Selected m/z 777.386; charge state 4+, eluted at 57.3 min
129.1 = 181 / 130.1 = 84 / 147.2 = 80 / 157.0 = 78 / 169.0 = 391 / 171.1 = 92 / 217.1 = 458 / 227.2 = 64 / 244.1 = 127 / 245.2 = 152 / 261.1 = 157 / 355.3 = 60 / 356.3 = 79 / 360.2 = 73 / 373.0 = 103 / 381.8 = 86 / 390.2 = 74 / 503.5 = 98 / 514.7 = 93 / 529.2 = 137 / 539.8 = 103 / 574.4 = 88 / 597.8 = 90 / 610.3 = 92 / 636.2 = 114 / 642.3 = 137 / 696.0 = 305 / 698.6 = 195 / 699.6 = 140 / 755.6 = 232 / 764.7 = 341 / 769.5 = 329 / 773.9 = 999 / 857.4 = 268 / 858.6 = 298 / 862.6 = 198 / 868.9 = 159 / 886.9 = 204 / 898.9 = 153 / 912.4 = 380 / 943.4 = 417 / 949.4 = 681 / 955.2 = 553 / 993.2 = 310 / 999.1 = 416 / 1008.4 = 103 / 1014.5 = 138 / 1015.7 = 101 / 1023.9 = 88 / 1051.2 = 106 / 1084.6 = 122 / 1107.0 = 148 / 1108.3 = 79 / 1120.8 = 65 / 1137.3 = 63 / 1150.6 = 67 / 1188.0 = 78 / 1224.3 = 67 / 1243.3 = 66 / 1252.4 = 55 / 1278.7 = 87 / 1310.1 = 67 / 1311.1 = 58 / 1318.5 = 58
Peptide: LMQLQHEKAELEQHLEQEQEFQVNK
Probability: 0.99
Elemental formula: C134H212N38O45S
Calculated monoisotopic mass: 3105.5189 Da
Bonds covered: 12 of 24
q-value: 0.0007
Source protein: Coiled-coil domain-containing protein 6 (Ccdc6, D3YZP9)
Protein positions: 142-166
Taxon: Mus musculus
Precursor neutral mass: 3105.515 Da
Order not fixed by the main ion series: L1-M2, L4-K8, E10-H14, E16-Q17, Q19-F21
Annotation: y1 at 147.2; y2 at 261.1; y3 at 360.2; y10 at 1278.7; y16^2+ at 1014.5; y22^3+ at 912.4; y23^3+ at 955.2; b2 at 245.2; b3 at 373.0; b8 at 1008.4; b14^2+ at 858.6; b17^3+ at 696.0; b18^2+ at 1108.3; b21^2+ at 1310.1; y1-18 at 129.1; b2-18 at 227.2; b3-18 at 355.3; b3-17 at 356.3; b7-18 at 862.6; a2 at 217.1; y12^2+ or y6 at 764.7

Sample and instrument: The sample was sourced from Mus musculus. Conditions of this sample: strain: Swiss; material: brain synaptic membrane fraction; time: postnatal day 15. Digestion was done with trypsin. MS instrument: Orbitrap Fusion | fragmentation: HCD. Fragment tolerance: 0.5 m/z.